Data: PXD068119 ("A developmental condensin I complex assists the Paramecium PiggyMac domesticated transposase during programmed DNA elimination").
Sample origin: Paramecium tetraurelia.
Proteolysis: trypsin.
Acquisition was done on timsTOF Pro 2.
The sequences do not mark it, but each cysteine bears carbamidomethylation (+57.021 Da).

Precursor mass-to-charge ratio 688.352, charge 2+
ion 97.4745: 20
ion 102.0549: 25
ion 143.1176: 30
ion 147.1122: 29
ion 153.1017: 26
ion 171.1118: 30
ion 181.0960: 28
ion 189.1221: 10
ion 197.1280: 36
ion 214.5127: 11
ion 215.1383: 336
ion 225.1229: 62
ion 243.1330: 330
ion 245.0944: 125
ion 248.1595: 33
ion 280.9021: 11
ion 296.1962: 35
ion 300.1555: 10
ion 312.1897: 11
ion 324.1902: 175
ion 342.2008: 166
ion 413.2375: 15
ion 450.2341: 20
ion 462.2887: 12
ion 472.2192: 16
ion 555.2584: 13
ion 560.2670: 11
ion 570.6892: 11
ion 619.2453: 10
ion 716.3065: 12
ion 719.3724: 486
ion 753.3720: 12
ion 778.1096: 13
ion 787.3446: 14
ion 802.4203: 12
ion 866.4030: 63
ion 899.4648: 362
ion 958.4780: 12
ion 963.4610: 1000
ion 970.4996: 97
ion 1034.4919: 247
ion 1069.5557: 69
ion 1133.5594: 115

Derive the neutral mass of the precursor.
The calculation (m/z − 1.00728) × 2 returns 1374.689 Da.

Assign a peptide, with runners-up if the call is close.
EIVAPM[Oxidation]PCTLTK
Estimated confidence: 99%

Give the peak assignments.
* 102.05 = a(1)
* 143.12 = internal VA-CO
* 147.11 = y(1)
* 171.11 = internal VA
* 215.14 = a(2)
* 225.12 = b(2)-H2O
* 243.13 = b(2)
* 245.09 = internal PM[Oxidation]
* 248.16 = y(2)
* 324.19 = b(3)-H2O
* 342.20 = b(3)
* 413.24 = b(4)
* 462.29 = y(4)
* 472.22 = internal PCTL
* 716.31 = internal PM[Oxidation]PCTL
* 719.37 = y(6)
* 866.40 = y(7)
* 899.46 = y(8)-CH4SO
* 963.46 = y(8)
* 970.50 = y(9)-CH4SO
* 1034.49 = y(9)
* 1133.56 = y(10)

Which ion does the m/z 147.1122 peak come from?
The peak at m/z 147.1122 comes from y(1), that is, the last residue (K), charge 1+.